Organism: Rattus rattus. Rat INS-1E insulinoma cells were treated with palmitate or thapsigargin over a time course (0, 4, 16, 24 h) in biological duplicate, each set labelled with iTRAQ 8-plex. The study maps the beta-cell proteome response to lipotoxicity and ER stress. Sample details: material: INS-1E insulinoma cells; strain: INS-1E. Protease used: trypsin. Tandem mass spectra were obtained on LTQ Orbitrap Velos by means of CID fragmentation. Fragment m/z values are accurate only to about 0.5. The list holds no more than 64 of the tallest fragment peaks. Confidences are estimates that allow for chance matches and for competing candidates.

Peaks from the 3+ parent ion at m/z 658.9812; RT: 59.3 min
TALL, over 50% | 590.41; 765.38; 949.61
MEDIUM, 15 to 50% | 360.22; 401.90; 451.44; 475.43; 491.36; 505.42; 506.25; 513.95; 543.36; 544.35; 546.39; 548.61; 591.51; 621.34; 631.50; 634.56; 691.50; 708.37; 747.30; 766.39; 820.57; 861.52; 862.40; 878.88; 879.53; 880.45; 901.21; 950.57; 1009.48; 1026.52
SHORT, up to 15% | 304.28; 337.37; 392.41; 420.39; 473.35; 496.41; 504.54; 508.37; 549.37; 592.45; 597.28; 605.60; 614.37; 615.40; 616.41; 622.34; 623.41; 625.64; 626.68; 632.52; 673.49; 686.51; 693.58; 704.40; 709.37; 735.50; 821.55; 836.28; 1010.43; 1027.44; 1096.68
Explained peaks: y2 = 304.28; y4 = 621.34; y5 = 708.37; y6 = 765.38; y7 = 879.53; y8 = 1026.52; y8^2 = 513.95; y11^2 = 693.58; b1 = 392.41; b2 = 491.36; b3 = 590.41; b4 = 691.50; b5 = 820.57; b6 = 949.61; b6^2 = 475.43; b7 = 1096.68; b9^2 = 634.56; b11^2 = 735.50; b13^2 = 901.21; y8-17 = 1009.48; b2-18 = 473.35; b4-18 = 673.49; b3 13C = 591.51; y4 13C = 622.34; y5 13C = 709.37; y6 13C = 766.39; b5 13C = 821.55; y7 13C = 880.45; b6 13C = 950.57; y8-17 13C = 1010.43; y8 13C = 1027.44
Putative peptide: [iTRAQ8plex]-SVVTEEFNGSDW[Oxidation]ER
Probability: 90%
Elemental formula: C78[13C]7H127N22[15N]O31; Calculated mass: 1973.9274 Da; Precursor error: -2.8 ppm; Intensity explained: 63%; Bond coverage: 13 of 13; Protein match: Centromere protein V (Cenpv, D4A9A3); Observed mass: 1973.922 Da